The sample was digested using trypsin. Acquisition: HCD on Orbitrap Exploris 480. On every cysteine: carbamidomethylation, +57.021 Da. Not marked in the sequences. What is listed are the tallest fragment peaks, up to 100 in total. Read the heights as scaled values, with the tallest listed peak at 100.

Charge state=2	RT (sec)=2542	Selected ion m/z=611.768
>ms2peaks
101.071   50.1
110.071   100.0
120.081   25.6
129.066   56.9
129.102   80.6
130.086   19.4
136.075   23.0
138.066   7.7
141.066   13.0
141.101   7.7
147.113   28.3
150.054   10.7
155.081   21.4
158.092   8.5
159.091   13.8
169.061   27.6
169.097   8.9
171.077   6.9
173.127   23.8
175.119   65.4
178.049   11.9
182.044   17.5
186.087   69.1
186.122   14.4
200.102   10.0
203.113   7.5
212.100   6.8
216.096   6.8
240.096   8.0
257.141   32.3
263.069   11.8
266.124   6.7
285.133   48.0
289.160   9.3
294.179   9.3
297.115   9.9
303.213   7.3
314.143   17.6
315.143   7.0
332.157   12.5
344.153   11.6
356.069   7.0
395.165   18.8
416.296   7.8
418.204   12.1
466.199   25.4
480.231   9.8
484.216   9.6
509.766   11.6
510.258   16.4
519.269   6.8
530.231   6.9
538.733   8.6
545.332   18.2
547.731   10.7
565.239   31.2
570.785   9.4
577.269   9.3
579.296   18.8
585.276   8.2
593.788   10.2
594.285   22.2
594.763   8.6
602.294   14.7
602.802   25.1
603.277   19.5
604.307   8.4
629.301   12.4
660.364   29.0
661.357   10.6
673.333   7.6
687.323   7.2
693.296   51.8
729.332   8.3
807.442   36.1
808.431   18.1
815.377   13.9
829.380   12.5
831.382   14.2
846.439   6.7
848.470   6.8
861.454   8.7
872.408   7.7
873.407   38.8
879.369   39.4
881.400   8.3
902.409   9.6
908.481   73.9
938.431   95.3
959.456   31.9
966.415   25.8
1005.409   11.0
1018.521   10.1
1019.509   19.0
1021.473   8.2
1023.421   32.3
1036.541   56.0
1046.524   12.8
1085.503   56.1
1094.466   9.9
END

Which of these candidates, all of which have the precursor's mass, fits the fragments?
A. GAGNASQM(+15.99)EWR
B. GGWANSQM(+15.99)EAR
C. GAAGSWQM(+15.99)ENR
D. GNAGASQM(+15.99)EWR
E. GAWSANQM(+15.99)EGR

GAAGSWQM(+15.99)ENR, option C.

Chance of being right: 99%
Ions assigned:
- y1, 175.119
- b2, 129.066
- y5, 693.296
- a2, 101.071
- y6, 879.369
- y8, 1023.421
- y4, 565.239
- y7, 966.415
- y6-CH4SO, 815.377
- immonium W, 159.091
- y5-CH4SO, 629.301
- y3, 418.204
- b5, 344.153
- y8-H2O, 1005.409
- y9^2, 547.731
- b3, 200.102
- y9, 1094.466
- y7-CH4SO, 902.409
- y2, 289.160
- y9-H2O^2, 538.733
- y1-NH3, 158.092
- b6, 530.231
- internal-AGS, 216.096
Apparently also in the isolation window: GQQTFDEIKR/2 at m/z 611.32, with b2 186.087, y2 303.213, b3 314.143, y3 416.296, y5 660.364, y7 908.481, y8 1036.541